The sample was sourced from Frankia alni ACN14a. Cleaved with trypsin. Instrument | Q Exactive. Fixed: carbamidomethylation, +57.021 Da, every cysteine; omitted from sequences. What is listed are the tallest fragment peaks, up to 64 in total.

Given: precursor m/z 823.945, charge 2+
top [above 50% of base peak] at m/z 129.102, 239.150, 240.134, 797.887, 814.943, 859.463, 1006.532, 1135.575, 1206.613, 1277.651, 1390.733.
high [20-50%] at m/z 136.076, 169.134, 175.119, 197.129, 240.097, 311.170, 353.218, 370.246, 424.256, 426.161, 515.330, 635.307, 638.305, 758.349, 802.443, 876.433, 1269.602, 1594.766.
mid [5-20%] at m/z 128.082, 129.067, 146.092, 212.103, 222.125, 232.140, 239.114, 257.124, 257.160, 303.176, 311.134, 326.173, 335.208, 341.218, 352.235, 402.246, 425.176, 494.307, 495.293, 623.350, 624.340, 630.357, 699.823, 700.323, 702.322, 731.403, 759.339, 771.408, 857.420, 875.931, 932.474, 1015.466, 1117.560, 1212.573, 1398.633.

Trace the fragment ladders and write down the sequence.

In neutral form, the 2+ precursor at m/z 823.945 has a mass of 1645.875 Da.

Reading from the C-terminal end, the y series starts at water plus a proton (19.018):
y1 175.119: +156.101 = R
y2 232.140: +57.021 = G
y3 303.176: +71.036 = A
y4 402.246: +99.070 = V
y5 515.330: +113.084 = L/I
y6 630.357: +115.027 = D
y7 731.403: +101.046 = T
y8 802.443: +71.040 = A
y9 859.463: +57.020 = G
y10 1006.532: +147.069 = F
y11 1135.575: +129.043 = E
y12 1206.613: +71.038 = A
y13 1277.651: +71.038 = A
y14 1390.733: +113.082 = L/I
From the final y ion to the whole peptide (MH+): 256.15 = a gap (could be K + Q, in either order)

b ions, from the N-terminus, starting at a proton (1.007):
b2 257.160: +256.153 = a gap (could be K + Q, in either order)
b3 370.246: +113.086 = L/I

These steps get as far as <256.153>LAAEFGATDLVAGR, leaving the gaps open. I and L are not distinguished.

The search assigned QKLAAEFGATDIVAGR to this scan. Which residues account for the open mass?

256.153: QK, 256.154 by calculation
Calculated mass 1645.879 Da; observed 1645.875 Da.

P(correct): 99%
Annotated peaks:
y1 175.12
y2 232.14
y3 303.18
y4 402.25
y5 515.33
y6 630.36
y7 731.40
y8 802.44
y9 859.46
y10 1006.53
y11 1135.58
y12 1206.61
y13 1277.65
y14 1390.73
b2 257.16
b3 370.25
y11-18 1117.56
b2-18 239.15
b2-17 240.13
b3-18 352.24
b3-17 353.22
b4-17 424.26
b5-18 494.31
b5-17 495.29
b6-18 623.35
b6-17 624.34
b7-17 771.41
prec-18^2 814.94
internal GA 129.07
internal IVAG 341.22
Probable second peptide in the scan: QQADYIGVPVEGPYKADHYRY, 3+, precursor 823.73. Ions: b2 257.12, y4 638.31, y9 1212.57, y10 1269.60, y13 1594.77